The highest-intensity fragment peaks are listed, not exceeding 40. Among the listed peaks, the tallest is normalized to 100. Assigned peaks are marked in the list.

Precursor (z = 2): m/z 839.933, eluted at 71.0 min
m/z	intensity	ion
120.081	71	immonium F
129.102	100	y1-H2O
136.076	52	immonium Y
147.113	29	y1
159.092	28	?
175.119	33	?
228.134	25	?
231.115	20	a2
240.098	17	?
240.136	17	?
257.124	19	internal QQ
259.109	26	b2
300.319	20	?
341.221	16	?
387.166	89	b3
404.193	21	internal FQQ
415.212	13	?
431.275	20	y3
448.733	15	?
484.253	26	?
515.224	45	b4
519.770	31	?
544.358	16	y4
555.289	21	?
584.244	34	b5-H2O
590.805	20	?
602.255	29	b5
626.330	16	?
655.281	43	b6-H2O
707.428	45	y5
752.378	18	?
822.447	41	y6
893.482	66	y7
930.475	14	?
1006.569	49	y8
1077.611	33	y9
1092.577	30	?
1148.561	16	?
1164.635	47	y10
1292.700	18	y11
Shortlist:
1. [Gln->pyro-Glu]-QFQQSALADYIQRK (99%)
Mods: cyclisation to pyroglutamate on the N-terminus
Elemental formula: C75H115N21O23
Monoisotopic mass: 1677.8475 Da
Backbone bonds with an ion: 11 of 13
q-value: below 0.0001
Protein: Protein Shroom3 (Shroom3, Q9QXN0)
Residues: 1074-1087
Observed mass: 1677.851 Da

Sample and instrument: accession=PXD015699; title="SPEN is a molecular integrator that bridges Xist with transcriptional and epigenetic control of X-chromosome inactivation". Source organism: Mus musculus. Recorded for this sample: material: nuclear extract; extract: GFP-trap immunoprecipitate. Protein cleavage by trypsin. Setup: Q Exactive HF-X, HCD.